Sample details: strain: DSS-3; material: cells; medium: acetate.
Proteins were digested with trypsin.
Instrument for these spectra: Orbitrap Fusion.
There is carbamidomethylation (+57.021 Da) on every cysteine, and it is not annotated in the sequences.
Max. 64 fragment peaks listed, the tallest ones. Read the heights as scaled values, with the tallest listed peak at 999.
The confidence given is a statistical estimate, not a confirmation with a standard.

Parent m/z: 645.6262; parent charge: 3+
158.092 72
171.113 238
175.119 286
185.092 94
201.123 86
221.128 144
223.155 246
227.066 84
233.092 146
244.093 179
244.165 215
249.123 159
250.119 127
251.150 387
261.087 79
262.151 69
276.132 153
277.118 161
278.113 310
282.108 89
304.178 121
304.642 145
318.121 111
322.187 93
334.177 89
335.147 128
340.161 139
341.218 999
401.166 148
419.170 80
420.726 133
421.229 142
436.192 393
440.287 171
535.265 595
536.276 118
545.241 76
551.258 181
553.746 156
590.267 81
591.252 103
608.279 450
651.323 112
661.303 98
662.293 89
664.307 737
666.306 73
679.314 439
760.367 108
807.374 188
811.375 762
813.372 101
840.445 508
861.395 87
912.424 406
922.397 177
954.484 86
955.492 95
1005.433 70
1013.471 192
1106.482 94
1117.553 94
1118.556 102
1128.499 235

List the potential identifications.
HLANDGAQDTTFEVTCR
Estimated confidence: very high, 99%

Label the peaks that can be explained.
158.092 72 y1-NH3
171.113 238 ?
175.119 286 y1
185.092 94 ?
201.123 86 int VT
221.128 144 int TF-CO
223.155 246 a2
227.066 84 ?
233.092 146 ?
244.093 179 int QD
244.165 215 ?
249.123 159 int TF
250.119 127 ?
251.150 387 b2
261.087 79 ?
262.151 69 ?
276.132 153 b5++
277.118 161 int FE
278.113 310 ?
282.108 89 ?
304.178 121 b3-H2O
304.642 145 b6++
318.121 111 y2-NH3
322.187 93 b3
334.177 89 ?
335.147 128 y2
340.161 139 b7++
341.218 999 ?
401.166 148 ?
419.170 80 y3-NH3
420.726 133 ?
421.229 142 ?
436.192 393 y3
440.287 171 ?
535.265 595 y4
536.276 118 ?
545.241 76 ?
551.258 181 b5
553.746 156 b11-H2O++
590.267 81 b6-H2O
591.252 103 b6-NH3
608.279 450 b6
651.323 112 a7
661.303 98 b7-H2O
662.293 89 b7-NH3
664.307 737 y5
666.306 73 ?
679.314 439 b7
760.367 108 ?
807.374 188 b8
811.375 762 y6
813.372 101 ?
840.445 508 ?
861.395 87 ?
912.424 406 y7
922.397 177 b9
954.484 86 ?
955.492 95 ?
1005.433 70 b10-H2O
1013.471 192 y8
1106.482 94 b11-H2O
1117.553 94 ?
1118.556 102 ?
1128.499 235 y9
Another precursor seems to contribute: AVYNPTSDVPPK/2 at m/z 644.33, with 171.113 -> b2; 244.165 -> y2; 334.177 -> b3; 341.218 -> y3; 440.287 -> y4; 840.445 -> y8; 954.484 -> y9; 1117.553 -> y10